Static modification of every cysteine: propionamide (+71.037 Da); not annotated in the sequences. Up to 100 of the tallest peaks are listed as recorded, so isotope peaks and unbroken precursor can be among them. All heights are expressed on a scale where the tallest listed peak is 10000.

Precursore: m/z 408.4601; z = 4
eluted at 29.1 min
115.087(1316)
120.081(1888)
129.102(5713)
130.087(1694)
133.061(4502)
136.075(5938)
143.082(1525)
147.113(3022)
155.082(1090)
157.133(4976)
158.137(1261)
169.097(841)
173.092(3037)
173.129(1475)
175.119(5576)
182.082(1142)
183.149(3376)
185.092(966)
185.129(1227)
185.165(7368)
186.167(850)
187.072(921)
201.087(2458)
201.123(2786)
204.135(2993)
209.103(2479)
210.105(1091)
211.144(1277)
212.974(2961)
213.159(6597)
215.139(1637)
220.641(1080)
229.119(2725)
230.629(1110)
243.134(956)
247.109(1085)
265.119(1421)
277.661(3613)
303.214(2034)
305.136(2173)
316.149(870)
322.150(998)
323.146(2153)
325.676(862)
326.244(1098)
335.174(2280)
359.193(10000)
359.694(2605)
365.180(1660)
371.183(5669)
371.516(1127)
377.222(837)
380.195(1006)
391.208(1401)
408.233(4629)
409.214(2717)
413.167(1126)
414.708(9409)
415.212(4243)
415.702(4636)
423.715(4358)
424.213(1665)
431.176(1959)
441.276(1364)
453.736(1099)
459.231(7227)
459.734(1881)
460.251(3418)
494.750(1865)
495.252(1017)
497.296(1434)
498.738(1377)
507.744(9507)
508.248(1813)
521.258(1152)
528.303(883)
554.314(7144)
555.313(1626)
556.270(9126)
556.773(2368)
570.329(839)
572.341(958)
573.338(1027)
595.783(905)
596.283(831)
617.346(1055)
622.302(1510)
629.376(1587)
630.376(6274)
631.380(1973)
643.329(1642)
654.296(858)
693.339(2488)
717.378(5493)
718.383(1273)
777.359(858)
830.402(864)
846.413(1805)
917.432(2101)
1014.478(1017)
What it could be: {"IVLDSDAAEYGGHKR": "very high"}
Modifications: none; Formula: C70H111N21O24; Calculated mass: 1629.8111 Da; Mass error: +0.1 ppm; Explained intensity: 41%; Order not fixed by the main ion series: I1-V2
Fragment assignments:
  175.119 y1
  303.214 y2
  220.641 y3²⁺
  497.296 y4
  554.314 y5
  277.661 y5²⁺
  717.378 y6
  359.193 y6²⁺
  846.413 y7
  423.715 y7²⁺
  459.231 y8²⁺
  494.750 y9²⁺
  595.783 y11²⁺
  213.159 b2
  326.244 b3
  441.276 b4
  528.303 b5
  643.329 b6
  414.708 y7-H2O²⁺
  185.165 a2
  316.149 internal LDS
  431.176 internal LDSD
  136.075 Imm-Y
  186.167 a2 isotope
  359.694 y6²⁺ isotope
  415.212 y7-H2O²⁺ isotope
  424.213 y7²⁺ isotope
  459.734 y8²⁺ isotope
  495.252 y9²⁺ isotope
  555.313 y5 isotope
  596.283 y11²⁺ isotope
  718.383 y6 isotope
Another precursor seems to contribute: LPPSHATWMGK (3+, m/z 408.88): y1 147.113, y2 204.135, b2 211.144, y3 335.174, y5 622.302, y6 693.339, y7 830.402, y8 917.432, y9 1014.478

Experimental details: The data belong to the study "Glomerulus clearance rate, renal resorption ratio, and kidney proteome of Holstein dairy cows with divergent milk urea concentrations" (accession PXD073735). organism=Bos taurus. The protein sample was treated with trypsin for digestion. Instrument for these spectra: Q Exactive HF.